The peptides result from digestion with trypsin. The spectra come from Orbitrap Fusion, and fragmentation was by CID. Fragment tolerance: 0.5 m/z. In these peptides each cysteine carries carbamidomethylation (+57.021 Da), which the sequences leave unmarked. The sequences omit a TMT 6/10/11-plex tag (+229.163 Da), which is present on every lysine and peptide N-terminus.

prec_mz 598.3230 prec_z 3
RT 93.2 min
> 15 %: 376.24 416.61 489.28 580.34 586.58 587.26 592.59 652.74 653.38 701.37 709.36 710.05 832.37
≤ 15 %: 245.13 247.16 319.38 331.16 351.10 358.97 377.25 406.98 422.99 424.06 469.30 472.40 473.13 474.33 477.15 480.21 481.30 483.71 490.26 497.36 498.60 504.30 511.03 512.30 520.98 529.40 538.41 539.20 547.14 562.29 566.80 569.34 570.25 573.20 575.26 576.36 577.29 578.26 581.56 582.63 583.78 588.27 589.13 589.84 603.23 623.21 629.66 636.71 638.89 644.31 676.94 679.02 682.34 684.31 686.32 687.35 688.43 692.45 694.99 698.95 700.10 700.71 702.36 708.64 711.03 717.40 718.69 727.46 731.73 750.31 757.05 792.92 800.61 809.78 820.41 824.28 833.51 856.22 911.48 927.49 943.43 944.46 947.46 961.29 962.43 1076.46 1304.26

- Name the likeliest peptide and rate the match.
  DTAALMDENNLK, 99%

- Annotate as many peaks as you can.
  y1 376.24
y2 489.28
y2^2 245.13
y4 717.40
y6^2 481.30
y9^2 638.89
b5 701.37
b6 832.37
b6^2 416.61
b7 947.46
b8 1076.46
b10^2 652.74
b11^2 709.36
y6-H2O 943.43
y6-NH3 944.46
b4-H2O 570.25
b9-H2O^2 586.58
y8^2 or y3 603.23
prec-H2O^3 592.59
y1 13C 377.25
y2 13C 490.26
b5 13C 702.36

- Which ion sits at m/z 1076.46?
  m/z: 1076.46 | Ion: b8 | Description: the first 8 residues (DTAALMDE), charge 1+

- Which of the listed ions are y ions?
  y1, y2, y4, y6 and y9.

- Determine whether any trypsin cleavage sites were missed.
  None were missed.